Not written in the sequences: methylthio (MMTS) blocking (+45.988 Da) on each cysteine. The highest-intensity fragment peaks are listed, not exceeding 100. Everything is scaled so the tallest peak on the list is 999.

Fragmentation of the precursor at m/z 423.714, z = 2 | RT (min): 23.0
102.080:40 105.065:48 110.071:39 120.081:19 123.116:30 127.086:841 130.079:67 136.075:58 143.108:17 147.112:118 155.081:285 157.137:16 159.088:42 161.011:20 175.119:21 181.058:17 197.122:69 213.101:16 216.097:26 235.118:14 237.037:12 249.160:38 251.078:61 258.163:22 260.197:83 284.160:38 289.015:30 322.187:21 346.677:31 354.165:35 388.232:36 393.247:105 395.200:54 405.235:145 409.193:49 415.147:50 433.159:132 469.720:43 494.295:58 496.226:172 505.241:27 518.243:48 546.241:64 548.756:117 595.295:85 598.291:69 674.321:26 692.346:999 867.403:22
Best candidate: GPPVSCIK, very high, 99%
Modifications: only the fixed ones
Formula: C36H63N9O10S2
Bond coverage: 7 of 7
From protein: Lactotransferrin (LTF, P02788)
Location: 50-57
Taxon: Homo sapiens
Order not shown by the fragments: none
Ion assignments: [(147.112, "y1"), (260.197, "y2"), (409.193, "y3"), (496.226, "y4"), (595.295, "y5"), (692.346, "y6"), (346.677, "y6^2"), (395.200, "y7^2"), (155.081, "b2"), (127.086, "a2"), (237.037, "internal SC"), (284.160, "internal PVS"), (433.159, "internal PVSC"), (546.241, "internal PVSCI")]

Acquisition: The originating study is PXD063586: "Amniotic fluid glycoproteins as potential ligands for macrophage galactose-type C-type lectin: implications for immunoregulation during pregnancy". The biological source of the sample is Homo sapiens. The study tests whether human amniotic fluid glycoproteins bind the macrophage galactose-type C-type lectin (MGL, CLEC10A), a possible immunoregulatory route during pregnancy. Amniotic fluid proteins were isolated by MGL pull-down and by the GalNAc-binding lectins WFL and VVL, and identified by LC-MS/MS. MGL-isolated proteins were also separated by gel into fractions. Enzyme used for proteolysis: trypsin. The measurements were made on Orbitrap Exploris 480.